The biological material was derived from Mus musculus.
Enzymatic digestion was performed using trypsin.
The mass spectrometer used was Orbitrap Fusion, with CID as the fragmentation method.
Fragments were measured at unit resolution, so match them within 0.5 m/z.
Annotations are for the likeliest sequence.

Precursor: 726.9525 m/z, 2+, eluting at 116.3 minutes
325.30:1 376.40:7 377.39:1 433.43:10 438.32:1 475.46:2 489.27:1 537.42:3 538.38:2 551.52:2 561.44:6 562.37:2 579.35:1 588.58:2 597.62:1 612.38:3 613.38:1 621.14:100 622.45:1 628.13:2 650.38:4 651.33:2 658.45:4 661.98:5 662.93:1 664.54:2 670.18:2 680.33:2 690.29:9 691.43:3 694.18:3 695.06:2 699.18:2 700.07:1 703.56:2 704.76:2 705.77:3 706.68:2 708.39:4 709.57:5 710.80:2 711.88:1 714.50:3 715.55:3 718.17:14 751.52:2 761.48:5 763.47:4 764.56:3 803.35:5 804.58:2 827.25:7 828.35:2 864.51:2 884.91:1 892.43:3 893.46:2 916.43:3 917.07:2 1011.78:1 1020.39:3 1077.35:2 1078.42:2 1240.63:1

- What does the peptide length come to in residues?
  It contains 11 residues.

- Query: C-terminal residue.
  Lysine, written K.

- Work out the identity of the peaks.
  y1 +K[TMT6plex] = 376.40, y2 +G = 433.43, y3 +Q = 561.44, y4 +E = 690.29, y5 +L = 803.35, y6 +L = 916.43, y9 2+ +PNI = 621.14, b5 = 537.42, b6 +L = 650.38, b7 +L = 763.47, b8 +E = 892.43, b9 +Q = 1020.39, p-H2O 2+ = 718.17, y1 M+1 = 377.39, y3 M+1 = 562.37, y4 M+1 = 691.43, b7 M+1 = 764.56, b8 M+1 = 893.46

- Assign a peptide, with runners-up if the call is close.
  IVPNILLEQGK[TMT6plex]
Probability correct: 99%

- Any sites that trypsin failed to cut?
  None.

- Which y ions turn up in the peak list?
  y1, y2, y3, y4, y5, y6 and y9.